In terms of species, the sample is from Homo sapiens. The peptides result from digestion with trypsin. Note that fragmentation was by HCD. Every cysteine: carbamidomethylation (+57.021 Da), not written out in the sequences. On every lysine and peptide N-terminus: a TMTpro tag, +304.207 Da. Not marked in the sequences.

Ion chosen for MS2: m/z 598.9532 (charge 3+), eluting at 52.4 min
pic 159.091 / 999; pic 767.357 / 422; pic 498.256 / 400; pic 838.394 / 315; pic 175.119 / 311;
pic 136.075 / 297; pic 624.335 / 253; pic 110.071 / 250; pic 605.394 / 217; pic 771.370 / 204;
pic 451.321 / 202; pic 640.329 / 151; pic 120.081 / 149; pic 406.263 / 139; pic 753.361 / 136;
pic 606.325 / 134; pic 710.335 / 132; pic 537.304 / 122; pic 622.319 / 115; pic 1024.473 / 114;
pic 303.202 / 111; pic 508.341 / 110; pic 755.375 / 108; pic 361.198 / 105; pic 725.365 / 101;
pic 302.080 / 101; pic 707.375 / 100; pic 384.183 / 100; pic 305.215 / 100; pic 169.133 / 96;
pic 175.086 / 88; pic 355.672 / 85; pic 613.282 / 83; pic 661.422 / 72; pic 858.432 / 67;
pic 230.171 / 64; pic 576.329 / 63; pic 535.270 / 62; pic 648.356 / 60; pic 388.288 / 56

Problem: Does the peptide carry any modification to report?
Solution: Yes. Mods: oxidation on M4.

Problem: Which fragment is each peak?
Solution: 175.119: y1; 361.198: y2; 498.256: y3; 613.282: y4; 710.335: y5; 355.672: y5++; 767.357: y6; 384.183: y6++; 838.394: y7; 1024.473: y8; 406.263: b1; 537.304: b2; 624.335: b3; 771.370: b4; 606.325: b3-H2O; 707.375: b4-CH4SO; 753.361: b4-H2O; 110.071: Imm-H; 159.091: Imm-W; 305.215: tag ion

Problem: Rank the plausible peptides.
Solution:
1) TMSM[Oxidation]WAGPDHWR (probable, 95%)

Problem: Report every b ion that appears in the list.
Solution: b1, b2, b3 and b4.

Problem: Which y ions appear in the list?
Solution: y1, y2, y3, y4, y5, y6, y7 and y8.

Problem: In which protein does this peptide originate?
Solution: Condensin complex subunit 2 (NCAPH, Q15003), residues 435 to 446.

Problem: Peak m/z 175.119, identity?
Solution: m/z 175.119 is assigned as y1, that is, the last residue (R), charge 1+.